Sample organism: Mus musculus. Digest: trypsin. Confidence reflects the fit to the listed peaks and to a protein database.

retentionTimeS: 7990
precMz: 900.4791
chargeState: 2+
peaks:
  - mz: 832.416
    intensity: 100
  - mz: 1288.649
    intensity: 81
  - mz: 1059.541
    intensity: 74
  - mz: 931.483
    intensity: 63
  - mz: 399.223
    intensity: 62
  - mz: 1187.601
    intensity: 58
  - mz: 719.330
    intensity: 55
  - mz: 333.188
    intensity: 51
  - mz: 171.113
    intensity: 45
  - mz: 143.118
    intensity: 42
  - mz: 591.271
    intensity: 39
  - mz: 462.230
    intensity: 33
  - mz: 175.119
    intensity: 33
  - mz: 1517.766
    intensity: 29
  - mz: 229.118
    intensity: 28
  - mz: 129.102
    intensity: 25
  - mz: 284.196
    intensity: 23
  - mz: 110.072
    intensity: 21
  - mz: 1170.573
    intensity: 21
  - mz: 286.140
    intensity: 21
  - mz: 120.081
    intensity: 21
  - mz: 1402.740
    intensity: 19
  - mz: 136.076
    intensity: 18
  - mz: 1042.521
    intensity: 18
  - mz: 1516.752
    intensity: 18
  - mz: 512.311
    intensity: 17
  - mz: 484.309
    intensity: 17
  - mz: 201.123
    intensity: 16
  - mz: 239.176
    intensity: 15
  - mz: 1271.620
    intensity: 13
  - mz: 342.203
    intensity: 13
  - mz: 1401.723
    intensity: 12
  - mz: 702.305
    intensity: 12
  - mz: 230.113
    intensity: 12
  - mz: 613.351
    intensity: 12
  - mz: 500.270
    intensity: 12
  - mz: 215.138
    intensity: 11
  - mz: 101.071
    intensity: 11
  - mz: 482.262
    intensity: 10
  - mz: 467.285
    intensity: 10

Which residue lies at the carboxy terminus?
It is arginine (R).

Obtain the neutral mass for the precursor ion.
By the relation M = (m/z − 1.00728) × 2, M is 1798.944 Da.

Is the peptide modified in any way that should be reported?
No reportable modification.

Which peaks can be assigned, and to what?
y1 +R (175.119), y3 +GT (333.188), y4 +E (462.230), y5 +E (591.271), y6 +Q (719.330), y7 +L (832.416), y8 +V (931.483), y9 +Q (1059.541), y10 +Q (1187.601), y11 +T (1288.649), y12 +L (1401.723), y13 +D (1516.752), b2 +GL (171.113), b3 +L (284.196), b4 +D (399.223), b5 +L (512.311), b6 +T (613.351), y6-NH3 (702.305), y9-NH3 (1042.521), y10-NH3 (1170.573), y11-NH3 (1271.620), a2 (143.118), a5 (484.309), int(LD-CO) (201.123), int(LT) (215.138), int(LD) (229.118), int(TQ) (230.113), int(LLD) (342.203), imm. Q (101.071), y13 iso1 (1517.766)

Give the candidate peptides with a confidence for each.
GLLDLTQQVLQEEGTR
Posterior probability: 0.99
Not ruled out: nothing close

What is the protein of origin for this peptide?
Mitochondrial thiamine pyrophosphate carrier (Slc25a19, Q9DAM5), residues 264 to 279.

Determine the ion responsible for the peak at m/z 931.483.
Ion y8 is the peak at m/z 931.483: the last 8 residues (VLQEEGTR), charge 1+.